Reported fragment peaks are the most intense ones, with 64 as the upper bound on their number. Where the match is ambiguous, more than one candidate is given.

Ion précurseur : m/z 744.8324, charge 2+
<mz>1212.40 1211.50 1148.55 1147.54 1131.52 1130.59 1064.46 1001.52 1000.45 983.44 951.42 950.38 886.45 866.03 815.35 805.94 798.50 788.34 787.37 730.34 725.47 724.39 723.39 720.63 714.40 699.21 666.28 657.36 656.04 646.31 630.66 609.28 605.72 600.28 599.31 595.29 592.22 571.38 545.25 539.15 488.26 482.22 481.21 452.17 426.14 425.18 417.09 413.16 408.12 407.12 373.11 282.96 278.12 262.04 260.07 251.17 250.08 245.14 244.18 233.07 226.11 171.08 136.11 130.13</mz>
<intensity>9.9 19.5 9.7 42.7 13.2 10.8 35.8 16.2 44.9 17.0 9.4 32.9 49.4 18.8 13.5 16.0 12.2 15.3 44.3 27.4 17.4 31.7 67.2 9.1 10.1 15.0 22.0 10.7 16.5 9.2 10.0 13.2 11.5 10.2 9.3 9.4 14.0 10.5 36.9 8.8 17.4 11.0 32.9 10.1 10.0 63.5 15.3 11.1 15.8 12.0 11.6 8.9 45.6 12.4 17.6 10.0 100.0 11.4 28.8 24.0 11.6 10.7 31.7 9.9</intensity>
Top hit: NYFNYGGQGPM[Oxidation]PK - almost certain, 99%
PTMs: oxidation on M11; Formula: C67H93N17O20S; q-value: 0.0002; From protein: Aminotransferase, class V (Tery_0185, Q119Z8); Neutral mass: 1487.650 Da
What each peak is: Y immonium = 136.11; y2-H2O = 226.11; y2 = 244.18; a2 = 250.08; b2-H2O = 260.07; b2 = 278.12; y3-H2O = 373.11; b3-H2O = 407.12; b3-NH3 = 408.12; b3 = 425.18; b3 iso1 = 426.14; y4 = 488.26; b4 = 539.15; y5 = 545.25; y7 = 730.34; y8 = 787.37; y8 iso1 = 788.34; y9 = 950.38; y9 iso1 = 951.42; b9-H2O = 983.44; y10 = 1064.46; y11 = 1211.50; y11 iso1 = 1212.40

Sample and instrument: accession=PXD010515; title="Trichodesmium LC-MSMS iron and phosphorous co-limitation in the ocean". Taxon: Trichodesmium erythraeum IMS101. The sample: strain: IMS101. Enzyme: trypsin. The instrument in this experiment was Orbitrap Fusion. Fragments were measured at unit resolution, so match them within 0.5 m/z.